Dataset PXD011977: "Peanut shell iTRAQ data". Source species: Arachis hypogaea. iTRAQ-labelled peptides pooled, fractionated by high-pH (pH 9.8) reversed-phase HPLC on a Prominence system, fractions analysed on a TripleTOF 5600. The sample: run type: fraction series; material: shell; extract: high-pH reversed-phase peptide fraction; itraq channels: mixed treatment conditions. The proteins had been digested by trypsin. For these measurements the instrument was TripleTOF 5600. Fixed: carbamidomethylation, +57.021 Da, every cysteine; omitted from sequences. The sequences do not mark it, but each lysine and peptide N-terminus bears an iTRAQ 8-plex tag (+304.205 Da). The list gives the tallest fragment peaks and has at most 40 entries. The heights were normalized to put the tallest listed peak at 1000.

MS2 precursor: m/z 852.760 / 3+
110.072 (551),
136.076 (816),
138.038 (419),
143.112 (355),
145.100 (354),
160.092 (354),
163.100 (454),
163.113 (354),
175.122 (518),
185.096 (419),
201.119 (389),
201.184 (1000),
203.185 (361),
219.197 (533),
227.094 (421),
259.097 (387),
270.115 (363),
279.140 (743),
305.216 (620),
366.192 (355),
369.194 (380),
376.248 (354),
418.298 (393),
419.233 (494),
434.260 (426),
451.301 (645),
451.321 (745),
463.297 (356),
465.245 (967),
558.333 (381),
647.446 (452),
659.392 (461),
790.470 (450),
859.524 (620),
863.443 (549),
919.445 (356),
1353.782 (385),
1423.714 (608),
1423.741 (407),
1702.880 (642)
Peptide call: DGSVEALFSGPSDAVQEMEQR (weak); or LEGMGESEGASEDVRMVSGRR (very weak)
More than one peptide fits the precursor and some of the fragments.
Observed mass: 2555.258 Da
Assignments (first sequence): y1 = 175.122; b6 = 863.443; y7 = 919.445